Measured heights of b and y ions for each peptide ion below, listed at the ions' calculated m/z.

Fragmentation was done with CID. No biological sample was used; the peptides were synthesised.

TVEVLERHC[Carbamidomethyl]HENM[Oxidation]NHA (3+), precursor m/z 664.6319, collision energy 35
(201.123) 5.1 "b2"
(227.114) 1.7 "y2"
(301.621) 0.1 "y5 2+"
(330.166) 7.3 "b3"
(341.157) 0.6 "y3"
(366.142) 0.9 "y6 2+"
(414.235) 0.3 "b7 2+"
(429.234) 3.4 "b4"
(434.672) 2.8 "y7 2+"
(482.764) 3.6 "b8 2+"
(488.192) 0.9 "y4"
(514.687) 6.5 "y8 2+"
(542.318) 2.4 "b5"
(562.779) 7.2 "b9 2+"
(583.217) 5.6 "y9 2+"
(602.235) 7.4 "y5"
(631.309) 15.3 "b10 2+"
(671.361) 1.3 "b6"
(695.830) 10.2 "b11 2+"
(725.789) 13.0 "y11 2+"
(731.278) 4.8 "y6"
(752.852) 2.2 "b12 2+"
(782.331) 27.9 "y12 2+"
(826.369) 3.6 "b13 2+"
(827.462) 5.4 "b7"
(831.865) 30.7 "y13 2+"
(868.337) 6.2 "y7"
(883.391) 21.1 "b14 2+"
(896.386) 100.0 "y14 2+"
(951.920) 2.1 "b15 2+"
(964.521) 9.0 "b8"
(1028.367) 1.8 "y8"
(1124.552) 2.3 "b9"
(1165.426) 0.8 "y9"
(1261.611) 0.1 "b10"
(1321.527) 0.1 "y10"

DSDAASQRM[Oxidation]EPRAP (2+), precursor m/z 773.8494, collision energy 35
(318.093) 0.9 "b3"
(343.209) 1.0 "y3"
(389.130) 1.2 "b4"
(416.183) 0.4 "b8 2+"
(440.262) 73.5 "y4"
(460.167) 0.4 "b5"
(500.753) 1.1 "y8 2+"
(544.269) 0.4 "y9 2+"
(554.222) 0.5 "b10 2+"
(569.304) 0.7 "y5"
(615.306) 76.5 "y11 2+"
(672.820) 6.2 "y12 2+"
(675.258) 2.4 "b7"
(680.799) 11.1 "b12 2+"
(716.318) 100.0 "b13 2+"
(716.336) 100.0 "y13 2+"
(716.340) 100.0 "y6"
(831.359) 3.5 "b8"
(978.395) 0.6 "b9"
(1107.437) 53.0 "b10"
(1229.606) 0.5 "y11"

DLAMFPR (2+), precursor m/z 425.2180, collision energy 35
(175.119) 2.4 "y1"
(229.118) 49.4 "b2"
(272.172) 9.6 "y2"
(275.644) 1.2 "y4 2+"
(300.155) 53.9 "b3"
(311.163) 3.2 "y5 2+"
(367.705) 2.6 "y6 2+"
(419.240) 49.8 "y3"
(431.196) 6.9 "b4"
(550.281) 58.3 "y4"
(578.264) 5.1 "b5"
(621.318) 100.0 "y5"
(675.317) 0.9 "b6"
(734.402) 0.1 "y6"

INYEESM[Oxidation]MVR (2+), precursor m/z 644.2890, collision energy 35
(228.134) 25.8 "b2"
(274.187) 7.8 "y2"
(320.151) 0.4 "y5 2+"
(391.198) 28.3 "b3"
(405.228) 14.1 "y3"
(449.194) 0.8 "y7 2+"
(520.240) 28.9 "b4"
(530.726) 32.8 "y8 2+"
(552.263) 14.2 "y4"
(587.747) 14.0 "y9 2+"
(639.295) 13.3 "y5"
(649.283) 0.9 "b5"
(736.315) 2.3 "b6"
(768.338) 54.6 "y6"
(883.350) 4.2 "b7"
(897.380) 61.7 "y7"
(1014.391) 8.2 "b8"
(1060.444) 100.0 "y8"
(1113.459) 26.0 "b9"
(1174.487) 6.3 "y9"

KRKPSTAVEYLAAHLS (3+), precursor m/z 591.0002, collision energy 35
(207.153) 0.7 "b3 2+"
(214.119) 0.4 "y4 2+"
(219.134) 4.5 "y2"
(285.203) 1.5 "b2"
(299.195) 1.6 "b5 2+"
(306.179) 0.3 "y6 2+"
(349.719) 4.5 "b6 2+"
(356.193) 8.4 "y3"
(385.238) 12.9 "b7 2+"
(413.298) 3.8 "b3"
(427.230) 10.8 "y4"
(434.772) 37.5 "b8 2+"
(452.232) 0.9 "y8 2+"
(498.267) 25.1 "y5"
(499.293) 45.6 "b9 2+"
(501.766) 2.8 "y9 2+"
(510.351) 1.9 "b4"
(537.285) 3.7 "y10 2+"
(580.825) 27.2 "b10 2+"
(597.383) 1.4 "b5"
(611.351) 14.9 "y6"
(631.325) 1.1 "y12 2+"
(637.367) 50.1 "b11 2+"
(672.885) 34.4 "b12 2+"
(698.431) 4.9 "b6"
(708.404) 100.0 "b13 2+"
(743.899) 4.1 "y14 2+"
(769.468) 11.1 "b7"
(774.414) 44.4 "y7"
(776.933) 73.8 "b14 2+"
(821.949) 9.4 "y15 2+"
(833.475) 23.2 "b15 2+"
(868.536) 4.2 "b8"
(903.457) 18.9 "y8"
(997.579) 2.0 "b9"
(1002.525) 4.8 "y9"
(1073.563) 0.5 "y10"
(1160.642) 0.3 "b10"
(1174.610) 0.2 "y11"
(1261.642) 0.1 "y12"
(1344.763) 0.1 "b12"
(1358.695) 0.1 "y13"
(1415.801) 0.1 "b13"

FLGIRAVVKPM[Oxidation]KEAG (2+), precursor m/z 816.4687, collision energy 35
(261.160) 0.6 "b2"
(276.119) 0.6 "y3"
(318.181) 1.2 "b3"
(379.240) 0.5 "b7 2+"
(388.702) 0.5 "y7 2+"
(404.214) 8.5 "y4"
(431.265) 5.6 "b4"
(438.236) 4.1 "y8 2+"
(523.289) 1.7 "y10 2+"
(541.348) 4.1 "b10 2+"
(551.249) 2.7 "y5"
(587.366) 5.5 "b5"
(601.340) 6.9 "y11 2+"
(648.302) 41.0 "y6"
(658.404) 3.5 "b6"
(678.913) 58.7 "b12 2+"
(686.392) 5.2 "y13 2+"
(743.434) 37.1 "b13 2+"
(757.472) 11.5 "b7"
(776.397) 18.2 "y7"
(778.953) 51.4 "b14 2+"
(856.540) 29.6 "b8"
(875.466) 6.0 "y8"
(974.534) 1.9 "y9"
(984.635) 100.0 "b9"
(1045.571) 2.5 "y10"
(1081.688) 1.1 "b10"
(1201.672) 1.2 "y11"
(1228.724) 7.0 "b11"
(1314.756) 0.7 "y12"
(1356.818) 0.1 "b12"
(1371.778) 0.3 "y13"

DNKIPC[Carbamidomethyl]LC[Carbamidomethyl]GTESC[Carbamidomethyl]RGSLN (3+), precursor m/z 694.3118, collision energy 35
(230.077) 2.4 "b2"
(236.132) 0.6 "b4 2+"
(246.145) 2.0 "y2"
(333.177) 2.3 "y3"
(358.172) 10.7 "b3"
(364.673) 2.1 "b6 2+"
(390.198) 2.2 "y4"
(397.185) 2.5 "y7 2+"
(421.215) 2.6 "b7 2+"
(471.256) 39.6 "b4"
(501.231) 6.5 "b8 2+"
(512.230) 2.9 "y9 2+"
(529.742) 4.5 "b9 2+"
(540.741) 2.8 "y10 2+"
(546.299) 5.2 "y5"
(568.309) 4.7 "b5"
(580.265) 22.8 "b10 2+"
(620.756) 12.3 "y11 2+"
(644.787) 29.4 "b11 2+"
(677.298) 27.6 "y12 2+"
(688.303) 1.6 "b12 2+"
(706.330) 8.3 "y6"
(728.340) 4.8 "b6"
(757.313) 4.8 "y13 2+"
(768.318) 3.8 "b13 2+"
(793.362) 15.9 "y7"
(805.840) 100.0 "y14 2+"
(841.424) 13.2 "b7"
(846.369) 12.2 "b14 2+"
(862.382) 18.7 "y15 2+"
(874.879) 10.1 "b15 2+"
(918.395) 31.6 "b16 2+"
(922.405) 9.0 "y8"
(926.429) 13.1 "y16 2+"
(974.937) 72.0 "b17 2+"
(983.451) 2.1 "y17 2+"
(1001.454) 7.7 "b8"
(1023.452) 1.7 "y9"
(1058.476) 1.9 "b9"
(1080.474) 3.3 "y10"
(1159.523) 2.8 "b10"
(1240.505) 1.2 "y11"
(1288.566) 0.5 "b11"
(1375.598) 0.1 "b12"

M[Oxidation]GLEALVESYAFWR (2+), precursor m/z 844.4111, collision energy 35
(318.148) 11.4 "b3"
(361.198) 20.9 "y2"
(447.191) 9.1 "b4"
(508.267) 44.0 "y3"
(518.228) 9.7 "b5"
(529.259) 1.5 "y8 2+"
(579.304) 43.6 "y4"
(621.319) 0.6 "y10 2+"
(631.312) 34.5 "b6"
(685.841) 2.1 "y11 2+"
(730.380) 50.5 "b7"
(742.367) 40.2 "y5"
(742.383) 40.2 "y12 2+"
(770.893) 2.6 "y13 2+"
(829.399) 44.2 "y6"
(859.423) 10.1 "b8"
(946.455) 11.2 "b9"
(958.442) 100.0 "y7"
(1057.510) 95.6 "y8"
(1109.518) 29.3 "b10"
(1170.594) 52.8 "y9"
(1180.555) 29.6 "b11"
(1241.631) 26.3 "y10"
(1327.624) 17.9 "b12"
(1370.674) 32.1 "y11"
(1483.758) 1.7 "y12"
(1513.703) 15.5 "b13"
(1540.779) 2.3 "y13"

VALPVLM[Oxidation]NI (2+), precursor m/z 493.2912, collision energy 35
(171.113) 9.8 "b2"
(246.145) 14.2 "y2"
(284.197) 38.5 "b3"
(381.250) 5.4 "b4"
(393.180) 47.6 "y3"
(480.318) 61.8 "b5"
(506.264) 57.7 "y4"
(593.402) 53.6 "b6"
(605.333) 2.3 "y5"
(702.385) 100.0 "y6"
(740.438) 24.4 "b7"
(815.470) 4.2 "y7"
(854.480) 18.5 "b8"

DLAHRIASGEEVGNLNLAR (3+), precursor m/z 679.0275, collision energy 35
(219.111) 0.4 "b4 2+"
(229.118) 2.9 "b2"
(237.145) 0.4 "y4 2+"
(246.156) 2.9 "y2"
(297.161) 1.1 "b5 2+"
(300.155) 0.7 "b3"
(350.709) 1.8 "y6 2+"
(353.703) 2.2 "b6 2+"
(359.240) 5.0 "y3"
(379.219) 1.2 "y7 2+"
(389.222) 9.7 "b7 2+"
(428.754) 4.3 "y8 2+"
(432.738) 8.4 "b8 2+"
(437.214) 3.6 "b4"
(461.249) 3.1 "b9 2+"
(473.283) 22.3 "y4"
(493.275) 1.7 "y9 2+"
(525.770) 27.1 "b10 2+"
(586.307) 14.9 "y11 2+"
(586.367) 14.9 "y5"
(590.291) 100.0 "b11 2+"
(593.315) 7.2 "b5"
(629.823) 5.2 "y12 2+"
(639.826) 97.9 "b12 2+"
(665.341) 5.2 "y13 2+"
(668.336) 36.2 "b13 2+"
(700.410) 19.6 "y6"
(706.399) 4.9 "b6"
(725.358) 20.7 "b14 2+"
(757.432) 93.9 "y7"
(777.437) 9.6 "b7"
(781.900) 25.9 "b15 2+"
(799.934) 12.3 "y15 2+"
(838.921) 5.5 "b16 2+"
(856.500) 24.5 "y8"
(864.469) 3.7 "b8"
(868.464) 16.5 "y16 2+"
(895.463) 20.1 "b17 2+"
(903.982) 16.0 "y17 2+"
(921.490) 3.5 "b9"
(930.982) 6.2 "b18 2+"
(985.543) 8.7 "y9"
(1050.533) 6.3 "b10"
(1114.585) 1.7 "y10"
(1171.607) 1.4 "y11"
(1179.575) 8.4 "b11"
(1258.639) 2.7 "y12"
(1278.644) 1.1 "b12"
(1335.665) 1.3 "b13"
(1442.760) 0.1 "y14"

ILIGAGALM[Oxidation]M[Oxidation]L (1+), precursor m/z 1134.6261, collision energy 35
(340.259) 0.4 "b3"
(397.281) 0.2 "b4"
(426.173) 17.4 "y3"
(468.318) 1.2 "b5"
(525.340) 1.4 "b6"
(539.257) 20.7 "y4"
(596.377) 25.9 "b7"
(610.294) 7.5 "y5"
(667.315) 32.7 "y6"
(709.461) 26.8 "b8"
(738.352) 13.4 "y7"
(795.374) 100.0 "y8"
(856.496) 34.2 "b9"
(908.458) 70.4 "y9"
(1003.531) 40.0 "b10"
(1021.542) 4.7 "y10"

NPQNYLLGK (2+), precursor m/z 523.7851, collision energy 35
(147.113) 0.1 "y1"
(204.134) 17.9 "y2"
(212.103) 3.1 "b2"
(215.655) 0.1 "y4 2+"
(297.186) 0.1 "y5 2+"
(317.218) 16.8 "y3"
(340.162) 5.3 "b3"
(354.208) 0.1 "y6 2+"
(418.237) 13.7 "y7 2+"
(430.302) 8.3 "y4"
(454.204) 2.2 "b4"
(466.764) 100.0 "y8 2+"
(593.366) 7.2 "y5"
(617.268) 2.1 "b5"
(707.409) 20.2 "y6"
(730.352) 6.1 "b6"
(835.467) 10.9 "y7"
(843.436) 7.5 "b7"
(900.457) 2.0 "b8"
(932.520) 0.5 "y8"

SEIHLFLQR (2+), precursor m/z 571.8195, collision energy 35
(175.119) 2.8 "y1"
(217.082) 10.0 "b2"
(234.116) 2.9 "b4 2+"
(282.169) 0.1 "y4 2+"
(303.178) 7.0 "y2"
(330.166) 2.2 "b3"
(338.711) 0.1 "y5 2+"
(364.192) 5.2 "b6 2+"
(407.240) 72.3 "y6 2+"
(416.262) 19.2 "y3"
(463.782) 85.7 "y7 2+"
(467.225) 34.3 "b4"
(528.303) 3.4 "y8 2+"
(563.330) 100.0 "y4"
(580.309) 20.1 "b5"
(676.414) 91.1 "y5"
(727.377) 14.2 "b6"
(813.473) 53.4 "y6"
(840.461) 8.8 "b7"
(926.557) 9.8 "y7"
(968.520) 6.6 "b8"

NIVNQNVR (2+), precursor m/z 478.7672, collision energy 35
(175.119) 4.7 "y1"
(228.134) 27.0 "b2"
(274.187) 2.5 "y2"
(327.203) 36.9 "b3"
(365.204) 4.5 "y6 2+"
(388.230) 4.0 "y3"
(421.746) 5.8 "y7 2+"
(441.246) 5.0 "b4"
(516.289) 5.5 "y4"
(569.304) 2.5 "b5"
(630.332) 42.8 "y5"
(683.347) 1.3 "b6"
(729.400) 100.0 "y6"
(782.416) 3.7 "b7"
(842.484) 0.2 "y7"